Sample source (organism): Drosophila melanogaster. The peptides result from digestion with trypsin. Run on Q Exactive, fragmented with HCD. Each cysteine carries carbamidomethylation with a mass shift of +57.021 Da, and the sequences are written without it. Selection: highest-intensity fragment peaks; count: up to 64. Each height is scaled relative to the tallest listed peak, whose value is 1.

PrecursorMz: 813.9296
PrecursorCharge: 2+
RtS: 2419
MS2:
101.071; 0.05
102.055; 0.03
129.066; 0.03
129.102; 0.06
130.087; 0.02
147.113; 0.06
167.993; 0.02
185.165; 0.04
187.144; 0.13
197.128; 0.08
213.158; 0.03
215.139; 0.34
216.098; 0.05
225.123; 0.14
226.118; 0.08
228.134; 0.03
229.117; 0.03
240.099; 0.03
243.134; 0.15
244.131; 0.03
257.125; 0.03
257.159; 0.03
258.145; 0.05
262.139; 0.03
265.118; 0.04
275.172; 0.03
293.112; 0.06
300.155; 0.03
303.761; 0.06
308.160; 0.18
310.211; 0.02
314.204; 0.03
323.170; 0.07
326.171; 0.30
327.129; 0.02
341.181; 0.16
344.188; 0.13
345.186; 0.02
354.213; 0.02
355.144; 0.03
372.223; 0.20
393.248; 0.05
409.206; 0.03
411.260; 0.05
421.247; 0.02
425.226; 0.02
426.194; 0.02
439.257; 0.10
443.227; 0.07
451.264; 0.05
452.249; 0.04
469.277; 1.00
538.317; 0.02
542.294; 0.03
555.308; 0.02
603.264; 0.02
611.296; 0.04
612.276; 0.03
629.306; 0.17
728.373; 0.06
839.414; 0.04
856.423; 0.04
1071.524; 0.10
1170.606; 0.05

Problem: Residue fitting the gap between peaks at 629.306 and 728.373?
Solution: The spacing comes out at 99.067. That corresponds to valine (V), residue mass 99.068.

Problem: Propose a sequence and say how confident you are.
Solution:
  ELTLVSQQVCPPQK: 99%

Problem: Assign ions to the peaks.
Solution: 147.113 (y1) | 275.172 (y2) | 372.223 (y3) | 469.277 (y4) | 629.306 (y5) | 728.373 (y6) | 856.423 (y7) | 1071.524 (y9) | 1170.606 (y10) | 243.134 (b2) | 129.102 (y1-H2O) | 130.087 (y1-NH3) | 257.159 (y2-H2O) | 258.145 (y2-NH3) | 354.213 (y3-H2O) | 451.264 (y4-H2O) | 452.249 (y4-NH3) | 612.276 (y5-NH3) | 839.414 (y7-NH3) | 225.123 (b2-H2O) | 326.171 (b3-H2O) | 439.257 (b4-H2O) | 538.317 (b5-H2O) | 102.055 (a1) | 215.139 (a2) | 185.165 (internal LV-CO) | 213.158 (internal LV) | 216.098 (internal SQ) | 226.118 (internal PQ) | 228.134 (internal QV) | 257.125 (internal QQ) | 323.170 (internal PPQ) | 355.144 (internal CPP) | 443.227 (internal VSQQ) | 101.071 (immonium Q)

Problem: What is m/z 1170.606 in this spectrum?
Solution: The m/z 1170.606 peak is y10, meaning the last 10 residues (VSQQVCPPQK), charge 1+.

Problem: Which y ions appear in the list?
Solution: y1, y2, y3, y4, y5, y6, y7, y9 and y10.

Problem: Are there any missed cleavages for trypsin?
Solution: It has none.